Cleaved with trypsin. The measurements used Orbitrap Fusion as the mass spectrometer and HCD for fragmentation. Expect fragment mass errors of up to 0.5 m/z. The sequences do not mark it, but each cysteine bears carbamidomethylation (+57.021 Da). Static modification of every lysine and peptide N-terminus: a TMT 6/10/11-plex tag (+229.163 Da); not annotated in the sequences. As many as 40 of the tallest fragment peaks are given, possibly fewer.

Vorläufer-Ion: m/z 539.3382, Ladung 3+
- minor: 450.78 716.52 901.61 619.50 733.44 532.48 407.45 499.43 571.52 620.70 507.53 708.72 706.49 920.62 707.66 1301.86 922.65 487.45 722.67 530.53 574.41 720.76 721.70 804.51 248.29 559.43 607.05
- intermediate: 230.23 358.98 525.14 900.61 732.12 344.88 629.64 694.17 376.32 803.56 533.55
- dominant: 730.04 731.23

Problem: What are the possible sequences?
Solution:
#1 EKPPSSGVK (0.99)

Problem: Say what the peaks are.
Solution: [(344.88, "y5-H2O++"), (358.98, "b2++"), (376.32, "y1"), (407.45, "b3++"), (450.78, "y7++"), (499.43, "b5++"), (532.48, "y3"), (533.55, "prec-H2O+++"), (571.52, "b7++"), (619.50, "y4"), (629.64, "y8++"), (706.49, "y5"), (716.52, "b2"), (803.56, "y6"), (804.51, "y6 isotope"), (900.61, "y7"), (901.61, "y7 isotope")]

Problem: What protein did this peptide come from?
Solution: Elongin-A (ELOA, Q14241), residues 291 to 299.

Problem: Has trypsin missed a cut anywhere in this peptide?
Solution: Count: 0.